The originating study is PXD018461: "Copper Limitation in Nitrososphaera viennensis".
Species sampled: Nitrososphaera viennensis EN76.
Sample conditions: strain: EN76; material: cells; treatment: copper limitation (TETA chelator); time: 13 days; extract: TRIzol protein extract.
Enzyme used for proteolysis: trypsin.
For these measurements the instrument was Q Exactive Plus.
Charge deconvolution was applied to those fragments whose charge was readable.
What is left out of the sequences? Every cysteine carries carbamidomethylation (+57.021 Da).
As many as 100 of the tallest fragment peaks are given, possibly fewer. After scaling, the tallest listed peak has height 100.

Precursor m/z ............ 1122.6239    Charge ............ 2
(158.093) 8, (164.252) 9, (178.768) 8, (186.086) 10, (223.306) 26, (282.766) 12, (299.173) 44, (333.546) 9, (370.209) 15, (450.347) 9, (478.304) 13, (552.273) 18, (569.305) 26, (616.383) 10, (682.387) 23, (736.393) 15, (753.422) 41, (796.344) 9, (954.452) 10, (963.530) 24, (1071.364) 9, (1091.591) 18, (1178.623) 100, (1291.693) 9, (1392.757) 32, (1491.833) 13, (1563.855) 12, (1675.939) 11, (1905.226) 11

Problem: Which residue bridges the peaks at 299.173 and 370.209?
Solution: The separation is 71.036, consistent with alanine (A) at residue mass 71.037.

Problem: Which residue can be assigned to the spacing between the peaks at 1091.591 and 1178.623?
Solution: Gap: 87.032 | Match: serine (S) | Residue mass: 87.032

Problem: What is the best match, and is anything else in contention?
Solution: NALAAGALAVTISGAGPSMIAFLK (99%)

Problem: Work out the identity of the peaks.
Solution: y4+ (478.30); y9+ (963.53); y11+ (1091.59); y12+ (1178.62); y13+ (1291.69); y14+ (1392.76); y15+ (1491.83); y17+ (1675.94); b2+ (186.09); b3+ (299.17); b4+ (370.21); b7+ (569.31); b8+ (682.39); b9+ (753.42); b7-NH3+ (552.27); b9-NH3+ (736.39); a2+ (158.09)

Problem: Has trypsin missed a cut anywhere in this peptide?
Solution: None present.